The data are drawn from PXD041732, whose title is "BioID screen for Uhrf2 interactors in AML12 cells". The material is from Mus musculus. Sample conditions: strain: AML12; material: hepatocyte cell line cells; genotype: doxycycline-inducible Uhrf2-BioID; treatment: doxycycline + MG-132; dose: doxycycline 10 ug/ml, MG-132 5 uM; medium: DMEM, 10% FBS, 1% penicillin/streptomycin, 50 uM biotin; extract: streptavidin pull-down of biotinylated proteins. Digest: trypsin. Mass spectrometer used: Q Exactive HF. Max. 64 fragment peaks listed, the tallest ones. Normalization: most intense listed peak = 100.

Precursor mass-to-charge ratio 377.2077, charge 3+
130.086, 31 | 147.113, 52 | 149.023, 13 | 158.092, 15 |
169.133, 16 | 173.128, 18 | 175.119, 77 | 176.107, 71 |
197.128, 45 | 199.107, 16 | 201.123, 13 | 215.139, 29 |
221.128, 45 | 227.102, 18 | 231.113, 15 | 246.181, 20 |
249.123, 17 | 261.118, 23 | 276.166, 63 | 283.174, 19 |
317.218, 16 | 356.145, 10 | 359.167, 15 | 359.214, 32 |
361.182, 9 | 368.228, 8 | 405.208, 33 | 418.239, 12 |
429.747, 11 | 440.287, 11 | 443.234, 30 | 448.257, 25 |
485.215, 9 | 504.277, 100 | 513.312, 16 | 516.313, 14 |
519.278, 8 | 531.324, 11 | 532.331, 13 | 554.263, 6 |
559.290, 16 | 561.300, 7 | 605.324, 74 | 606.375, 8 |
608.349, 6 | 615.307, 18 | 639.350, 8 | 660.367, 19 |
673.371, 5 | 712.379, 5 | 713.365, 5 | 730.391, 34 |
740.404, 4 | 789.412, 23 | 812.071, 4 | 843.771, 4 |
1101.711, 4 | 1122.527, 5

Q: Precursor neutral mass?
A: A neutral mass of 1128.601 Da follows from (m/z − 1.00728) × 3.

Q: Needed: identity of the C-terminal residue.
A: Residue: lysine (K).

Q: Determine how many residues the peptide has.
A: It has 11 residues.

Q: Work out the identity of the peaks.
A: 147.11 y(1); 246.18 y(2); 317.22 y(3); 448.26 y(4); 673.37 y(6); 730.39 y(7); 429.75 y(8)^2+; 130.09 y(1)-17; 559.29 y(5)-17; 713.37 y(7)-17

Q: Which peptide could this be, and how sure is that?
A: GDVKGPQMAVK
ID confidence: almost certain, 99%
Next best: nothing close

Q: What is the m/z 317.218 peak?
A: That peak, m/z 317.218, is y(3): the last 3 residues (AVK), charge 1+.

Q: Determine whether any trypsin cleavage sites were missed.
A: 1, on the C-terminal side of K4.